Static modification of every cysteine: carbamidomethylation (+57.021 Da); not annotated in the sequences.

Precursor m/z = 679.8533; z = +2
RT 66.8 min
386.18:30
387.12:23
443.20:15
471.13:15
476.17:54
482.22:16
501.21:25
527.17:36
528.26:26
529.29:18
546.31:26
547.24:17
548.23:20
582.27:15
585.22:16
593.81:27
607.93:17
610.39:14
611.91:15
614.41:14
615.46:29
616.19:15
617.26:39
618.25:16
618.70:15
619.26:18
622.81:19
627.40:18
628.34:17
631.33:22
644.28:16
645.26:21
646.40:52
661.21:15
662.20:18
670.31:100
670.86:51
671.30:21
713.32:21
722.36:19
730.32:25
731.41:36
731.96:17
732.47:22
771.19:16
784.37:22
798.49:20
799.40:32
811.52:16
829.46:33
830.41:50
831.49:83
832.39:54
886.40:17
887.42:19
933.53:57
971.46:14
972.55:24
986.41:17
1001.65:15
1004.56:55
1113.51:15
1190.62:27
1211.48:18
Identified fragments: 476.17 [y4], 527.17 [b6], 646.40 [y6], 670.86 [prec-H2O²⁺], 713.32 [b7], 784.37 [b8], 832.39 [y7], 933.53 [y8], 1004.56 [y9], 1190.62 [y11]
Candidate: APSVATWAVNQSK (very strong)
Mods: none
Theoretical neutral mass: 1357.6990 Da
Share of listed intensity explained: 25%
Precursor neutral mass: 1357.692 Da
Order not shown by the fragments: A1-P2, S3-V4, N10-K13

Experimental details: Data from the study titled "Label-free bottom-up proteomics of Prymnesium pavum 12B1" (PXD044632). This one is from Prymnesium parvum. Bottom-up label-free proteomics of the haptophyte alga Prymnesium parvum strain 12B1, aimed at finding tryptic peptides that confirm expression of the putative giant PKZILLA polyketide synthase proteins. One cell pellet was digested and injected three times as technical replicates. Sample details: strain: 12B1; material: lyophilized cell pellet; extract: tryptic peptides (urea/SDS lysate). The protein sample was treated with trypsin for digestion. Fragmentation was carried out by CID, with Orbitrap Fusion as the instrument. Low-resolution MS/MS; allow 0.5 m/z on fragment masses.